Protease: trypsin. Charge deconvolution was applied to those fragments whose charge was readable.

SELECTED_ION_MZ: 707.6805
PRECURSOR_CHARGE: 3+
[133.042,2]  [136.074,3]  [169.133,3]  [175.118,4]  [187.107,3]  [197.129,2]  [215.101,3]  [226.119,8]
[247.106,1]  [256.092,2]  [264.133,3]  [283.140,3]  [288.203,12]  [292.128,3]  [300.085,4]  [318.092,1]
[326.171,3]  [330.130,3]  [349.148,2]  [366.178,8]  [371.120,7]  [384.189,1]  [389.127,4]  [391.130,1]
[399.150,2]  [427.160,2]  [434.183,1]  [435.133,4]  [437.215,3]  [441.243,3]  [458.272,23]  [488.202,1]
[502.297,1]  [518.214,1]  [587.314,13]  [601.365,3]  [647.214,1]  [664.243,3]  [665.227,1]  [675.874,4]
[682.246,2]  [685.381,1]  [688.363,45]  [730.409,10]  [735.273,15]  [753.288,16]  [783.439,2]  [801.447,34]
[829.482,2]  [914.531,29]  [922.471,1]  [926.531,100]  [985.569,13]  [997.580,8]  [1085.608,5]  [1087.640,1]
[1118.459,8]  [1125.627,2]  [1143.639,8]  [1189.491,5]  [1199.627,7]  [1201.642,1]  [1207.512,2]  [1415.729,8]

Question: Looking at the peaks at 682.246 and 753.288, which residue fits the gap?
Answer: The separation is 71.042, consistent with alanine (A) at residue mass 71.037.

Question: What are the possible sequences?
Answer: QYC[Carbamidomethyl]TEAPQGTALLTEPVSR
Conf.: high, 99%

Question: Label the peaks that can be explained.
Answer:
- immonium C(cam), 133.042
- immonium Y, 136.074
- internal PV-CO, 169.133
- y1, 175.118
- internal VS, 187.107
- internal PV, 197.129
- internal PQ, 226.119
- a2, 264.133
- internal PQG, 283.140
- b2, 292.128
- internal EPV, 326.171
- internal PQGT, 384.189
- internal C[Carbamidomethyl]TE, 391.130
- b3-NH3, 435.133
- y4-NH3, 441.243
- y4, 458.272
- y5, 587.314
- b5-H2O, 664.243
- b5-NH3, 665.227
- y13-H2O(2+), 675.874
- b5, 682.246
- y6, 688.363
- b6-H2O, 735.273
- b6, 753.288
- y7-H2O, 783.439
- y7, 801.447
- y8, 914.531
- y9, 985.569
- b10-H2O, 1118.459
- y11-H2O, 1125.627
- y11, 1143.639
- b11-H2O, 1189.491
- b11, 1207.512

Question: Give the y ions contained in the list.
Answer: y1, y4, y5, y6, y7, y8, y9 and y11.

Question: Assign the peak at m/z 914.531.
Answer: The ion y8 gives the peak at m/z 914.531; it corresponds to the last 8 residues (LLTEPVSR), charge 1+.

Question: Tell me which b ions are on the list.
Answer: b2, b5, b6 and b11.

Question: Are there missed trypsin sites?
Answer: None present.